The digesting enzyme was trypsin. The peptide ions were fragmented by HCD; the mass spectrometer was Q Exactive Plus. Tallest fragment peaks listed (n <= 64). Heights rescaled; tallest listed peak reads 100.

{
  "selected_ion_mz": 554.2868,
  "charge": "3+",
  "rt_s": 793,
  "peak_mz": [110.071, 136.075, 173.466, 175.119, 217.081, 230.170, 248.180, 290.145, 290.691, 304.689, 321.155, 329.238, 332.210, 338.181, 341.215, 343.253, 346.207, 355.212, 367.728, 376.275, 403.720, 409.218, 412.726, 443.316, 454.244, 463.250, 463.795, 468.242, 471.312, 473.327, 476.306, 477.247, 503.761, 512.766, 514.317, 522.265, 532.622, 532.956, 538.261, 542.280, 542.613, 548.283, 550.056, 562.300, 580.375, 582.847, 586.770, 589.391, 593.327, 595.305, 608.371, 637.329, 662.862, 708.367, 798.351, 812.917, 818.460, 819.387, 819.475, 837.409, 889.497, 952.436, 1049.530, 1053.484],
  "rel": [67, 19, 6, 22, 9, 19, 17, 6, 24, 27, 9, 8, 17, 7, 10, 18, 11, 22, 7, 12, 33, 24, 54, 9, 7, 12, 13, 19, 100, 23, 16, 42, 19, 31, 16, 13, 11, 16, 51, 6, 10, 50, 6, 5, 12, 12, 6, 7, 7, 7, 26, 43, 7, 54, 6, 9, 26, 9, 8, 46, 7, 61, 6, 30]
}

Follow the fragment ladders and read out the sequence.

Precursor m/z = 554.2868, charge = 3+, neutral mass = 1659.839 Da.

Take water plus a proton (19.018) as the start and read the y series from the C-terminus:
y1 175.119: +156.101 = R
y2 338.181: +163.062 = Y
y3 409.218: +71.037 = A
y4 538.261: +129.043 = E
y5 637.329: +99.068 = V
y6 708.367: +71.038 = A
y7 837.409: +129.042 = E
y8 952.436: +115.027 = D
y9 1053.484: +101.048 = T
MH+ - last y ion: 607.36 = an unread stretch

b ladder (N-terminus first), start = proton (1.007):
b1 343.253: +342.246 = L/I with the terminal +229.16
b2 471.312: +128.059 = Q
b3 608.371: +137.059 = H

Result: [+229.1629]-LQHTDEAVEAYR, 1659.842 Da (calculated). Caveat: nothing in these steps tells L from I.

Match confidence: secure, 99%
Assigned peaks:
471.312	b2
110.071	Imm-H
952.436	y8
412.726	b5++
708.367	y6
538.261	y4
548.283	parent-H2O+++
837.409	y7
637.329	y5
477.247	b6++
403.720	b5-H2O++
512.766	b7++
1053.484	y9
304.689	b3++
608.371	b3
409.218	y3
175.119	y1
355.212	b4++
136.075	Imm-Y
230.170	whole tag
503.761	b7-H2O++
468.242	b6-H2O++
343.253	b1
580.375	a3
346.207	b4-H2O++
321.155	y2-NH3
217.081	TD internal
443.316	a2
338.181	y2
586.770	y10-H2O++
562.300	b8++